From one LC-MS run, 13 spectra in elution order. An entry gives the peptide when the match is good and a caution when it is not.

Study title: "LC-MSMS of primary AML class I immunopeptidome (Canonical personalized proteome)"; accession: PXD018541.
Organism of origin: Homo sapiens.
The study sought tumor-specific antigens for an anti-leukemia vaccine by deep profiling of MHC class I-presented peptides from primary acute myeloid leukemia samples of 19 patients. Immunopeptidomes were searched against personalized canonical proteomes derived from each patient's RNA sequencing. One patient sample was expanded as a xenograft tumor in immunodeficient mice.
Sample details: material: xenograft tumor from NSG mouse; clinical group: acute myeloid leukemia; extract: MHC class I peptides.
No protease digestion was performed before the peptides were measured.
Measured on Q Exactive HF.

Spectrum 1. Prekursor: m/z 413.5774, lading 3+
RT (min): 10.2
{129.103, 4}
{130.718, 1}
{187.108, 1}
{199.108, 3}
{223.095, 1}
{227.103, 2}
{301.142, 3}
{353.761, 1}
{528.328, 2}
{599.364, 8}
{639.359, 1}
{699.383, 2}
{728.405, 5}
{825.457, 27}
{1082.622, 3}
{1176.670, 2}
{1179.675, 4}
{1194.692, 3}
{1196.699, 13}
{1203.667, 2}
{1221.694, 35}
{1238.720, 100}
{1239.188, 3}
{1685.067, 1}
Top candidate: RRARPPTAGTR
Est. probability: 60%
Peak annotations: 699.383 [y7] | 1082.622 [y10] | 1238.720 [parent]

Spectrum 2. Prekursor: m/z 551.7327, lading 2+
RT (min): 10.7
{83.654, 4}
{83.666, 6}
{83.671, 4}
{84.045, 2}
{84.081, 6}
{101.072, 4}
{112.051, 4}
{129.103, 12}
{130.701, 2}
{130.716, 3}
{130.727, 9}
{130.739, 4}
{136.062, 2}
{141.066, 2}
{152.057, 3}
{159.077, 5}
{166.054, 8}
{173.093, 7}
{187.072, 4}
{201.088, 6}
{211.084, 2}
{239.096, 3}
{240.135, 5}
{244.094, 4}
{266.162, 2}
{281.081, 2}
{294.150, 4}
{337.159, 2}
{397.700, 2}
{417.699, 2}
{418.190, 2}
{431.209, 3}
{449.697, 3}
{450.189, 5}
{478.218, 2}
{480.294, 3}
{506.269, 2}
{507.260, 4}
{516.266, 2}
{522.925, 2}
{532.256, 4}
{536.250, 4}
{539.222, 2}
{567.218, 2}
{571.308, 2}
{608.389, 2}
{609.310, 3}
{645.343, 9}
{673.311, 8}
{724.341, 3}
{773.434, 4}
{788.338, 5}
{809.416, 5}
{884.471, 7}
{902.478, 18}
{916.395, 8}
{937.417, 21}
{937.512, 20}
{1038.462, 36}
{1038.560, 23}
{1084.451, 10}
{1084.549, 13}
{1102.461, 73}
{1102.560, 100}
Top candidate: GEQDHRVDM(ox)
Est. probability: 90%
Theoretical neutral mass: 1101.4509 Da
Bonds covered: 6 of 8
From protein: BCL2/adenovirus E1B 19 kDa protein-interacting protein 2 (BNIP2, Q12982)
Peak annotations: 166.054 [y1] | 281.081 [y2] | 536.250 [y4] | 673.311 [y5] | 337.159 [y5++] | 788.338 [y6] | 916.395 [y7] | 187.072 [b2] | 567.218 [b5] | 937.417 [b8] | 609.310 [y5-CH4SO] | 724.341 [y6-CH4SO] | 449.697 [y7-H2O++] | 450.189 [y7-NH3++] | 159.077 [a2] | 539.222 [a5] | 1102.461 [parent] | 84.045 [imm. E-H2O] | 101.072 [imm. Q]
Probably mixed in: AEEKLTHKM(ox), charge 2, m/z 551.78; its peaks: 201.088 [b2] | 294.150 [y2] | 431.209 [y3] | 532.256 [y4] | 571.308 [b5] | 645.343 [y5] | 773.434 [y6] | 809.416 [b7] | 902.478 [y7] | 937.512 [b8]

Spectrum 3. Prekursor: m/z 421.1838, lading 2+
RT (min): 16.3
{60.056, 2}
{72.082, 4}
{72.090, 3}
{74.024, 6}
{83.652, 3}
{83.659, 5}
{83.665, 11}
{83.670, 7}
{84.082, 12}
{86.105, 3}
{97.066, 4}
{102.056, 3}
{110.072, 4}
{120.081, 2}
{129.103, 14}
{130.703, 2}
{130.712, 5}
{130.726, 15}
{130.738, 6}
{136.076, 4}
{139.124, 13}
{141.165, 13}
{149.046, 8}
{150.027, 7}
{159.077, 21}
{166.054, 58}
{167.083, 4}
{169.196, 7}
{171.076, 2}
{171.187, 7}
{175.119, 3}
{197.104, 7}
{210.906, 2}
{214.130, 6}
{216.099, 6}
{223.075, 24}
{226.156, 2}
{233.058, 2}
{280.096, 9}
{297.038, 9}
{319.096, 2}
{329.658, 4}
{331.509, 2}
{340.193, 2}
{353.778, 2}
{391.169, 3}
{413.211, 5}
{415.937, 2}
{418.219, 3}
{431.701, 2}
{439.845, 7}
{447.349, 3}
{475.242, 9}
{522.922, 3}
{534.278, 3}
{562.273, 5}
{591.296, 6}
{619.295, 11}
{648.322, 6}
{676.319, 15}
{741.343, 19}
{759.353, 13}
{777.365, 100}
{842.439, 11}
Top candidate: GRFGGSGGM(ox)
Est. probability: 99%
Theoretical neutral mass: 840.3548 Da
Bonds covered: 6 of 8
From protein: Nuclear receptor coactivator 2 (NCOA2, Q15596)
Peak annotations: 166.054 [y1] | 223.075 [y2] | 280.096 [y3] | 214.130 [b2] | 418.219 [b4] | 475.242 [b5] | 562.273 [b6] | 619.295 [b7] | 676.319 [b8] | 102.056 [y1-CH4SO] | 159.077 [y2-CH4SO] | 216.099 [y3-CH4SO] | 197.104 [b2-NH3] | 329.658 [b8-H2O++] | 534.278 [a6] | 591.296 [a7] | 648.322 [a8] | 120.081 [imm. F]

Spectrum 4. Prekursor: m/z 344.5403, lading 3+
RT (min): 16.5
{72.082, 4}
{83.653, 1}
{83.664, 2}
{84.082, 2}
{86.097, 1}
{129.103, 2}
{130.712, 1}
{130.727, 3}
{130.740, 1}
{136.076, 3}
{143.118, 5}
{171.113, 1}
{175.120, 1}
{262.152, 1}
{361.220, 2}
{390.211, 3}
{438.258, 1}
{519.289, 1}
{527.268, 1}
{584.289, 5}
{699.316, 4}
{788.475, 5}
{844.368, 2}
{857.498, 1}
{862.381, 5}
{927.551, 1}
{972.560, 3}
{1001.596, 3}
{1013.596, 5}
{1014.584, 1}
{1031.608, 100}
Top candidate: SRLRSAVSR
Est. probability: 85%
Theoretical neutral mass: 1030.5996 Da
Bonds covered: 5 of 8
From protein: SUN domain-containing protein 2 (SUN2, Q9UH99)
Peak annotations: 175.120 [y1] | 262.152 [y2] | 361.220 [y3] | 519.289 [y5] | 788.475 [y7] | 857.498 [b8] | 927.551 [y8-NH3] | 1031.608 [parent] | 72.082 [imm. V] | 86.097 [imm. L/I]

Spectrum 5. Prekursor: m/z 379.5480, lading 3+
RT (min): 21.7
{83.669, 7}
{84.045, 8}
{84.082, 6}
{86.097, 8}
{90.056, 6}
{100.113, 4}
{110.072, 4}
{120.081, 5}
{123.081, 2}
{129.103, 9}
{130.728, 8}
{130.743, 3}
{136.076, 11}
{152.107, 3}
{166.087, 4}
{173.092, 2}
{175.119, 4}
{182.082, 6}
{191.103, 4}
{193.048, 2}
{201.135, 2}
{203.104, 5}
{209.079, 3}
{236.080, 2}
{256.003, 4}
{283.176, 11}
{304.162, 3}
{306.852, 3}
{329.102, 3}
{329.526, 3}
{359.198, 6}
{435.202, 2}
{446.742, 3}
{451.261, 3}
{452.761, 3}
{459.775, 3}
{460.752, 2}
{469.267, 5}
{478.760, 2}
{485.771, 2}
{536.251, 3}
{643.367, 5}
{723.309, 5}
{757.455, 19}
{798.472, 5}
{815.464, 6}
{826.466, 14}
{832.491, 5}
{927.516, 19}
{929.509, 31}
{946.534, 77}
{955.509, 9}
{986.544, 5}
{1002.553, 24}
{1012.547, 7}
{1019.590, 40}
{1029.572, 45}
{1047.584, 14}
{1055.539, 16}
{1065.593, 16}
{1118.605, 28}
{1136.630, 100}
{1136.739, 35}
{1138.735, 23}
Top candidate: RRRLSYNTA
Est. probability: 90%
Theoretical neutral mass: 1135.6210 Da
Bonds covered: 3 of 8
From protein: Large ribosomal subunit protein eL34 (RPL34, P49207)
Peak annotations: 90.056 [y1] | 191.103 [y2] | 832.491 [b6] | 946.534 [b7] | 1047.584 [b8] | 173.092 [y2-H2O] | 815.464 [b6-NH3] | 929.509 [b7-NH3] | 1029.572 [b8-H2O] | 1019.590 [a8] | 1136.630 [parent] | 86.097 [imm. L/I] | 136.076 [imm. Y]

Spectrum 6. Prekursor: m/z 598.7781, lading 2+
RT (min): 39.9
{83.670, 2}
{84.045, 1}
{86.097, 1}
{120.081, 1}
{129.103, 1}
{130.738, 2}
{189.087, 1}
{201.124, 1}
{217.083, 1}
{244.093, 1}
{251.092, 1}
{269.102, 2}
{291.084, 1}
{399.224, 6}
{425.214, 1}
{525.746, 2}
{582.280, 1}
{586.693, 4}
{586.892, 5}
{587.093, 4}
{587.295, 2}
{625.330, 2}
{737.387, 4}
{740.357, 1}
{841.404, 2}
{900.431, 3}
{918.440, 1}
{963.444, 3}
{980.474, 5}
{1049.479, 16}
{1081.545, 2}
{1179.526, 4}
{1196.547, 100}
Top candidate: SENEQRRMF
Est. probability: 90%
Theoretical neutral mass: 1195.5404 Da
Bonds covered: 3 of 8
From protein: Pyrin and HIN domain-containing protein 1 (PYHIN1, Q6K0P9)
Peak annotations: 737.387 [y5] | 980.474 [y7] | 217.083 [b2] | 900.431 [b7] | 425.214 [y6-NH3++] | 963.444 [y7-NH3] | 189.087 [a2] | 1196.547 [parent] | 84.045 [imm. E-H2O] | 120.081 [imm. F]

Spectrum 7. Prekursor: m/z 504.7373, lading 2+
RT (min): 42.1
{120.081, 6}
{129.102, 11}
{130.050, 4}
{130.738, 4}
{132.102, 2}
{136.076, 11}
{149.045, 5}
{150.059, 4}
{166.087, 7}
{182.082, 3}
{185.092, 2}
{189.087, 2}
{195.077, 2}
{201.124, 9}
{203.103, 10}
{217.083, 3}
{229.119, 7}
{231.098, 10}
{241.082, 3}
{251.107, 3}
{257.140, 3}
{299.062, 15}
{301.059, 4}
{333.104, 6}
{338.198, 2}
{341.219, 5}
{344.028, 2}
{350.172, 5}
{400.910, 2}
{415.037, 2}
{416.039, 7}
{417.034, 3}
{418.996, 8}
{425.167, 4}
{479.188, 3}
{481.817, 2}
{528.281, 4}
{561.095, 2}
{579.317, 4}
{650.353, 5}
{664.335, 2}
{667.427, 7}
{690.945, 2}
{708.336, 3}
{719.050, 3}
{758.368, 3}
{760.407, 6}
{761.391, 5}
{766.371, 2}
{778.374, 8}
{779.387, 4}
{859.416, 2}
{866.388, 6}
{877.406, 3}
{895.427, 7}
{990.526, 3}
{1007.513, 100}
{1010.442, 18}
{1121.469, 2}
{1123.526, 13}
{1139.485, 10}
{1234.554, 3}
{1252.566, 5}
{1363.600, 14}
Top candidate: TENGDKITM
Est. probability: 90%
Theoretical neutral mass: 1007.4594 Da
Bonds covered: 4 of 8
From protein: ETS-related transcription factor Elf-2 (ELF2, Q15723)
Peak annotations: 150.059 [y1] | 251.107 [y2] | 664.335 [y6] | 778.374 [y7] | 231.098 [b2] | 758.368 [b7] | 859.416 [b8] | 203.103 [a2]

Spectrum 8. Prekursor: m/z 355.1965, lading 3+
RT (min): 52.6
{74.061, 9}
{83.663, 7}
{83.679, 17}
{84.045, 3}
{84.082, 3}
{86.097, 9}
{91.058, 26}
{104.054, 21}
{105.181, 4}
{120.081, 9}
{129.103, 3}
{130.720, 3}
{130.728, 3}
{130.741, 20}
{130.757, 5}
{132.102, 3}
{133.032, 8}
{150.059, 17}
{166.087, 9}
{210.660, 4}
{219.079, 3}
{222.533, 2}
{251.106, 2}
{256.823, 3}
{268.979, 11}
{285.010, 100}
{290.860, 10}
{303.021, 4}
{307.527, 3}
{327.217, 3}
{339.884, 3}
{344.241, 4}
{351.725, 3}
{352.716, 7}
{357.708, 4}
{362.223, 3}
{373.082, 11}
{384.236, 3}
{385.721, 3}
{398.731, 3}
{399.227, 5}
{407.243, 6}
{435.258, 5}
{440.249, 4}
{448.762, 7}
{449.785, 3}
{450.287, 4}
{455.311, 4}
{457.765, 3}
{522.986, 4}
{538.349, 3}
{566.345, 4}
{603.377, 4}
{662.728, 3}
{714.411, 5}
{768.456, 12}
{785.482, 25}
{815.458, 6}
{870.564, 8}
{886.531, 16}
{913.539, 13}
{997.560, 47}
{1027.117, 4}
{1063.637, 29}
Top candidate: ARVKMQVTM
Est. probability: 90%
Theoretical neutral mass: 1062.5678 Da
Bonds covered: 5 of 8
Peak annotations: 150.059 [y1] | 251.106 [y2] | 327.217 [b3] | 455.311 [b4] | 714.411 [b6] | 357.708 [b6++] | 407.243 [b7++] | 457.765 [b8++] | 398.731 [b7-NH3++] | 448.762 [b8-H2O++] | 74.061 [imm. T] | 84.045 [imm. Q-NH3] | 84.082 [imm. K-NH3] | 104.054 [imm. M]

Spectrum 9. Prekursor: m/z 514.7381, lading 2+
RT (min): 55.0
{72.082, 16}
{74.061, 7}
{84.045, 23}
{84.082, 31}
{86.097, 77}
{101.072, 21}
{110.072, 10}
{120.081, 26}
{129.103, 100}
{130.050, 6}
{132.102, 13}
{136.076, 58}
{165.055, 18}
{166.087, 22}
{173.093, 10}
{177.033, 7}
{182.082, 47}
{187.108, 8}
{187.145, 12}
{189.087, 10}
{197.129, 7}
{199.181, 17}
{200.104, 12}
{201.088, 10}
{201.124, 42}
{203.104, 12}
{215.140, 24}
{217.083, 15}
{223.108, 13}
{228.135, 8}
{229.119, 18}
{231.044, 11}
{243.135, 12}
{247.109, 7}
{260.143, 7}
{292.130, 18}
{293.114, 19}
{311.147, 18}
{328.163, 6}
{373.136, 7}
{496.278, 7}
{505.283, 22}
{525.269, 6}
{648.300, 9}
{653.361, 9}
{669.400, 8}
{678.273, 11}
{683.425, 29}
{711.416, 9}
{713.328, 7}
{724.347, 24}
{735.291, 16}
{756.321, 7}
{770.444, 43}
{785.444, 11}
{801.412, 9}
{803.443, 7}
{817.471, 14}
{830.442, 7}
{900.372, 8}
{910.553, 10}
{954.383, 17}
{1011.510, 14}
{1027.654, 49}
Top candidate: DLYQGAAQY
Est. probability: 90%
Theoretical neutral mass: 1027.4611 Da
Bonds covered: 3 of 8
From protein: Unconventional myosin-If (MYO1F, O00160)
Peak annotations: 182.082 [y1] | 229.119 [b2] | 648.300 [b6] | 292.130 [y2-H2O] | 293.114 [y2-NH3] | 201.124 [a2] | 200.104 [int GAA] | 328.163 [int QGAA] | 84.045 [imm. Q-NH3] | 86.097 [imm. L/I] | 101.072 [imm. Q] | 136.076 [imm. Y]

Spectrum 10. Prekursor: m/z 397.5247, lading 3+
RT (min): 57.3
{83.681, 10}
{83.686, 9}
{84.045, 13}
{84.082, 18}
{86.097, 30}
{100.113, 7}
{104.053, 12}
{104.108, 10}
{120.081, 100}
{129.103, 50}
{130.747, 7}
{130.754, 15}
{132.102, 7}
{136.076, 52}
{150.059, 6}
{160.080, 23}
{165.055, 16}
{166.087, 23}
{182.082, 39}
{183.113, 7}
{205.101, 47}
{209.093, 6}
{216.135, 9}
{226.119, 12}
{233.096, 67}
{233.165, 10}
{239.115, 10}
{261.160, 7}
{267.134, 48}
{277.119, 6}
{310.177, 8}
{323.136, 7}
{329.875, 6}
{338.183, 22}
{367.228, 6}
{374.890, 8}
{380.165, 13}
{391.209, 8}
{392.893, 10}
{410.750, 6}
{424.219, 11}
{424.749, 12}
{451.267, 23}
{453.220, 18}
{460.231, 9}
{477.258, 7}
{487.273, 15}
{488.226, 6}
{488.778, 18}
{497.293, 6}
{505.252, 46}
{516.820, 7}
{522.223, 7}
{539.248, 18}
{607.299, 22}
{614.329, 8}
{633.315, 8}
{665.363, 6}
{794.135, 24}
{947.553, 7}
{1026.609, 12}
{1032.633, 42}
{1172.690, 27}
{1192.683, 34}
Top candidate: SRFNFDNKY
Est. probability: 99%
Theoretical neutral mass: 1189.5516 Da
Bonds covered: 6 of 8
From protein: Protein strawberry notch homolog 1 (SBNO1, A3KN83)
Peak annotations: 182.082 [y1] | 310.177 [y2] | 424.219 [y3] | 539.248 [y4] | 391.209 [b3] | 505.252 [b4] | 522.223 [y4-NH3] | 488.226 [b4-NH3] | 477.258 [a4] | 84.082 [imm. K-NH3] | 120.081 [imm. F] | 136.076 [imm. Y]

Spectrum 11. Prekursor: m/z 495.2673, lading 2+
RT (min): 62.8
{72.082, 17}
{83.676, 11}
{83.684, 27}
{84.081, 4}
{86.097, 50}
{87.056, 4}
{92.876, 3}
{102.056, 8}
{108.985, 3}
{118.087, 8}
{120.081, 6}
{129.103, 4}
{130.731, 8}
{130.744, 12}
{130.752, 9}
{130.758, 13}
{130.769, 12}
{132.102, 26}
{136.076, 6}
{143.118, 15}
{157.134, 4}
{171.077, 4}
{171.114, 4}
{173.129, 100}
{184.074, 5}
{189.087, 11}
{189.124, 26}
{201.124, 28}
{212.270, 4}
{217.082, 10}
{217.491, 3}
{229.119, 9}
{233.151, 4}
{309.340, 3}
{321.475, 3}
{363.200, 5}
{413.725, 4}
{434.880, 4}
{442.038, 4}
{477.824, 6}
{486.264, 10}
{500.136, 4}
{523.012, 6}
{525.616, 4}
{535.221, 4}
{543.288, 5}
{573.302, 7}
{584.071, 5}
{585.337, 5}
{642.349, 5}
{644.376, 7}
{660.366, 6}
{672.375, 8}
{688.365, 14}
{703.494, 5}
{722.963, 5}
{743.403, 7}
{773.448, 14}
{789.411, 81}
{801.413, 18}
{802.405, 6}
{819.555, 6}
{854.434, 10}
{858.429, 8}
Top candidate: SELRSVEGL
Est. probability: 99%
Theoretical neutral mass: 988.5189 Da
Bonds covered: 7 of 8
From protein: Clustered mitochondria protein homolog (CLUH, O75153)
Peak annotations: 132.102 [y1] | 189.124 [y2] | 660.366 [y6] | 773.448 [y7] | 217.082 [b2] | 486.264 [b4] | 573.302 [b5] | 672.375 [b6] | 801.413 [b7] | 858.429 [b8] | 171.114 [y2-H2O] | 642.349 [y6-H2O] | 189.087 [a2] | 644.376 [a6] | 72.082 [imm. V] | 86.097 [imm. L/I] | 102.056 [imm. E]

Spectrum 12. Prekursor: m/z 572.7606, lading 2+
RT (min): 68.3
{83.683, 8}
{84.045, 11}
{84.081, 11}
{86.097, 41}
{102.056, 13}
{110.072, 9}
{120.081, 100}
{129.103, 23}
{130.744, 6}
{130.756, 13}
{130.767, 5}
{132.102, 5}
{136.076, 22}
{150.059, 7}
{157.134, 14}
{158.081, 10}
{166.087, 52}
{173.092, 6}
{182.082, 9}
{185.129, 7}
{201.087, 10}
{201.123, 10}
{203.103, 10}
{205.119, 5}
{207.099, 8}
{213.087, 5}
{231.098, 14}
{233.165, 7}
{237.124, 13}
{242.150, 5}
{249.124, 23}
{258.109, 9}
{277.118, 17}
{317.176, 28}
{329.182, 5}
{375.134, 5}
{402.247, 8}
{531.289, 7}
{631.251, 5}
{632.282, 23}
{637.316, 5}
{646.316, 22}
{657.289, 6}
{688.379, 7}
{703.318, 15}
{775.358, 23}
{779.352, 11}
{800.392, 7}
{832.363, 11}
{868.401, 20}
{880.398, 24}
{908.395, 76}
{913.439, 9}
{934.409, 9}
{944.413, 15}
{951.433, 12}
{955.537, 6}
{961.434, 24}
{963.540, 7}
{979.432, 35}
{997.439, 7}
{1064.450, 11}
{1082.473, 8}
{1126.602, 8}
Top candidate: FETRMNEAF
Est. probability: 99%
Theoretical neutral mass: 1143.5019 Da
Bonds covered: 5 of 8
From protein: Transcription intermediary factor 1-beta (TRIM28, Q13263)
Peak annotations: 166.087 [y1] | 237.124 [y2] | 868.401 [y7] | 997.439 [y8] | 277.118 [b2] | 779.352 [b6] | 908.395 [b7] | 979.432 [b8] | 249.124 [a2] | 880.398 [a7] | 951.433 [a8] | 375.134 [int MNE] | 84.045 [imm. E-H2O] | 102.056 [imm. E] | 120.081 [imm. F]

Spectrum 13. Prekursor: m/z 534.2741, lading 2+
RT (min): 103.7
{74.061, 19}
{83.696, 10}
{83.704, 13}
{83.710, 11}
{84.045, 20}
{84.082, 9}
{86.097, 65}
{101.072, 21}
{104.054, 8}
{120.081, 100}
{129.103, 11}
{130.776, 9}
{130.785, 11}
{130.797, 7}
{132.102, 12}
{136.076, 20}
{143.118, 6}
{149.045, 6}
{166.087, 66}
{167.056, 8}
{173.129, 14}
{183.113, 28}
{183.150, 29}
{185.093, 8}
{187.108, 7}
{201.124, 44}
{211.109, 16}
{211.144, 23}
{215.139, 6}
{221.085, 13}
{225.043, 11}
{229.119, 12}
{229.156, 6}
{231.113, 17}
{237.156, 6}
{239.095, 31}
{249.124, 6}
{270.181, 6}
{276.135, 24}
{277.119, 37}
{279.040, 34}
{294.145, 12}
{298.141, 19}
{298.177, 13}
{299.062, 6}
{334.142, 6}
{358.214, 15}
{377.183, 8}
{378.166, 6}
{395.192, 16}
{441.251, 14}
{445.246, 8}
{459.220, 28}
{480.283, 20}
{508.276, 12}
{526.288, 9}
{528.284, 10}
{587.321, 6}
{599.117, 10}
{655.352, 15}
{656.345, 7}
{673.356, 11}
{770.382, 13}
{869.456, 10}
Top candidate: EVSPIFTQF
Est. probability: 99%
Theoretical neutral mass: 1066.5335 Da
Bonds covered: 6 of 8
From protein: Phosphatidylinositol-3,5-bisphosphate 3-phosphatase MTMR8 (MTMR8, Q96EF0)
Peak annotations: 166.087 [y1] | 294.145 [y2] | 395.192 [y3] | 655.352 [y5] | 229.119 [b2] | 526.288 [b5] | 673.356 [b6] | 276.135 [y2-H2O] | 277.119 [y2-NH3] | 377.183 [y3-H2O] | 378.166 [y3-NH3] | 211.109 [b2-H2O] | 298.141 [b3-H2O] | 508.276 [b5-H2O] | 201.124 [a2] | 183.150 [int PI-CO] | 185.093 [int SP] | 187.108 [int VS] | 211.144 [int PI] | 231.113 [int FT-H2O] | 249.124 [int FT] | 298.177 [int SPI] | 358.214 [int PIF] | 445.246 [int SPIF] | 587.321 [int PIFTQ] | 74.061 [imm. T] | 84.045 [imm. E-H2O] | 86.097 [imm. L/I] | 101.072 [imm. Q] | 120.081 [imm. F]